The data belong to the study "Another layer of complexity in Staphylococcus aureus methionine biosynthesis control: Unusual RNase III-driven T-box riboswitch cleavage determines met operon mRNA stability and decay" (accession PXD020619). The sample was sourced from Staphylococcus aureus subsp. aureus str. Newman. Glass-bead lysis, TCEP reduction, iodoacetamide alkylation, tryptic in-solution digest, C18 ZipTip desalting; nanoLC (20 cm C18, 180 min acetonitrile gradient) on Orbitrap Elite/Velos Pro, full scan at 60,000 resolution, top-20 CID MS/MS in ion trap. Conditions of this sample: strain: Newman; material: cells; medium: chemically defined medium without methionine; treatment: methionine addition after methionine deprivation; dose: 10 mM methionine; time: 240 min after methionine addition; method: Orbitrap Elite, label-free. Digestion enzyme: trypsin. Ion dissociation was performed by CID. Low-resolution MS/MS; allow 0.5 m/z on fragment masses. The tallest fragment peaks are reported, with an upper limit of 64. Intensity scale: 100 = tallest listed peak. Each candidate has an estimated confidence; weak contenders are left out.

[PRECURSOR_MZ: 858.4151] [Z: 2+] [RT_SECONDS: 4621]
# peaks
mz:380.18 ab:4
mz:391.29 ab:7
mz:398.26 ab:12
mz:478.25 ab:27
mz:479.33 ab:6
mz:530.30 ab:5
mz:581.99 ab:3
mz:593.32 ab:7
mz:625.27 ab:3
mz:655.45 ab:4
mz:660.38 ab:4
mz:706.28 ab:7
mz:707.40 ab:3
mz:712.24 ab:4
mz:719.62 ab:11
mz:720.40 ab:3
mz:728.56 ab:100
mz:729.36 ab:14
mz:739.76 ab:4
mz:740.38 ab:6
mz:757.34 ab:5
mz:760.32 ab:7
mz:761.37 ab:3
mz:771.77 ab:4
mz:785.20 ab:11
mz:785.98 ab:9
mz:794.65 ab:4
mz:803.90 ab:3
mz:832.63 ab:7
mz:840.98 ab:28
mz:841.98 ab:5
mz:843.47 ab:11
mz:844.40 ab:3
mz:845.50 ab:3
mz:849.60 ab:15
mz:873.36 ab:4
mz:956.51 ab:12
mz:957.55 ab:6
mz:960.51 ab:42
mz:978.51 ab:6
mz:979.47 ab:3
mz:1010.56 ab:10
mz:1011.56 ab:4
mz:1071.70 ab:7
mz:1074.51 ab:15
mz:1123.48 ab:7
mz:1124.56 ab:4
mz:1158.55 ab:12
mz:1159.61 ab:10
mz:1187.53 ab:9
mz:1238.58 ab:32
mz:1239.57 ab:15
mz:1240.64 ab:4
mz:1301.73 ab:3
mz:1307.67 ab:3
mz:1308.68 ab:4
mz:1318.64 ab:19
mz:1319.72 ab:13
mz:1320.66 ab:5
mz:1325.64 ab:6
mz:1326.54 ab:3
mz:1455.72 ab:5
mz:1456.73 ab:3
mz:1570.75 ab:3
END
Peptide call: FIHC(+57.02)SDLHLDSPFK [very high]
PTMs: carbamidomethylation on C4
Molecular formula: C78H114N20O22S
Monoisotopic mass: 1714.8137 Da
Mass error: +1.1 ppm
Intensity explained: 67%
Backbone bonds with an ion: 11 of 13
Taxon: Staphylococcus aureus
Matched peaks: y12^2 (728.56) | b10 (1238.58) | y4 (478.25) | y11 (1318.64) | b10 M+1 (1239.57) | precursor-H2O^2 (849.60) | y11 M+1 (1319.72) | b3 (398.26) | y10 (1158.55) | y8 (956.51) | y7 (843.47) | y12-H2O^2 (719.62) | y13^2 (785.20) | b8 (1010.56) | y10 M+1 (1159.61) | y3 (391.29) | y6 (706.28) | y5 (593.32) | b6 (760.32) | y9 (1071.70) | b9 (1123.48) | y4 M+1 (479.33) | b11 (1325.64) | y8 M+1 (957.55) | a4 (530.30) | y12 (1455.72) | b7 (873.36) | b9 M+1 (1124.56) | b8 M+1 (1011.56) | b3-H2O (380.18) | b11-H2O (1307.67) | b11 M+1 (1326.54) | y7 M+1 (844.40) | b6 M+1 (761.37) | y6 M+1 (707.40) | y12 M+1 (1456.73)